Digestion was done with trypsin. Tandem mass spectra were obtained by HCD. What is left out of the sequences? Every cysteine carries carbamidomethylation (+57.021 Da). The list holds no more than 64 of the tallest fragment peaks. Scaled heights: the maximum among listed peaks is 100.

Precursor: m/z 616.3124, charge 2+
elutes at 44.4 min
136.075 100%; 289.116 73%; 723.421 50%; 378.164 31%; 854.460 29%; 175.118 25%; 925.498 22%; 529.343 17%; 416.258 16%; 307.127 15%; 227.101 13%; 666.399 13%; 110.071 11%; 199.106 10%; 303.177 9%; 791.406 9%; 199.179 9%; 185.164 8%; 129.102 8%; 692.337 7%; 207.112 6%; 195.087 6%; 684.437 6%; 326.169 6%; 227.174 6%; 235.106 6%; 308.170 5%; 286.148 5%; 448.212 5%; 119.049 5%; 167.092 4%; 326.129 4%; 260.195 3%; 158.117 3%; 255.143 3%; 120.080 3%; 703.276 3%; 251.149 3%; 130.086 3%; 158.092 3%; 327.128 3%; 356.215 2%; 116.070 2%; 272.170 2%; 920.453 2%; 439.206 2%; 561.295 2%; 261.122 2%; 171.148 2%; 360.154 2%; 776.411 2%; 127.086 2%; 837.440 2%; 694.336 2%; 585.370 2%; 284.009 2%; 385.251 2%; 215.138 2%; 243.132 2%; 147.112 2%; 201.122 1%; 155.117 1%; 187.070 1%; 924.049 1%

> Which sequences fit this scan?
[Acetyl]-TYAMGHLIQR (very high, 99%)

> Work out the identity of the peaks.
110.071 is immonium H | 116.070 is a1 | 136.075 is immonium Y | 158.092 is y1-17 | 167.092 is int. GH-28 | 175.118 is y1 | 195.087 is int. GH | 199.179 is int. LI-28 | 207.112 is int. YA-28 | 227.174 is int. LI | 235.106 is int. YA | 251.149 is int. HL | 286.148 is y2-17 | 289.116 is b2-18 | 303.177 is y2 | 307.127 is b2 | 308.170 is int. GHL | 360.154 is b3-18 | 378.164 is b3 | 416.258 is y3 | 439.206 is int. MGHL | 529.343 is y4 | 666.399 is y5 | 703.276 is b6 | 723.421 is y6 | 837.440 is y7-17 | 854.460 is y7 | 925.498 is y8

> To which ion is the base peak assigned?
Assignment for m/z 136.075: immonium Y, i.e. the immonium ion of tyrosine.

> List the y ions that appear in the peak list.
y1, y2, y3, y4, y5, y6, y7 and y8.

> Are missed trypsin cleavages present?
None.